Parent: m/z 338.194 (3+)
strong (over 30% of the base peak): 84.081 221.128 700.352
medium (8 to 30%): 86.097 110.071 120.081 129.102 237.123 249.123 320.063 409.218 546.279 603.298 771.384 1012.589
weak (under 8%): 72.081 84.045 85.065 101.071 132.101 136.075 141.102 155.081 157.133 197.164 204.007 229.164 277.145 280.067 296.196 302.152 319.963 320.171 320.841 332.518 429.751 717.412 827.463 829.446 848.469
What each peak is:
mz,ion
84.081,immonium K-NH3
86.097,immonium L/I
110.071,immonium H
120.081,immonium F
296.196,b3-NH3
302.152,y5 2+
332.518,prec-NH3 3+
409.218,y3
546.279,y4
603.298,y5
700.352,y6
771.384,y7
Top hit: KIAPGHSRF
P(correct): 99%
Alternative assignments: n/a
Theoretical neutral mass: 1011.5614 Da | Explained intensity: 53% | Protein: Uncharacterized protein C19orf44 (C19orf44, Q9H6X5) | Species: Homo sapiens | Measured neutral mass: 1011.560 Da

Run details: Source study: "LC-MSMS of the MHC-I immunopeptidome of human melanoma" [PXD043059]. The origin of the sample is Homo sapiens. Conditions of this sample: extract: MHC class I immunoprecipitated peptides. Protease treatment was omitted before the peptides were measured. MS instrument: orbitrap.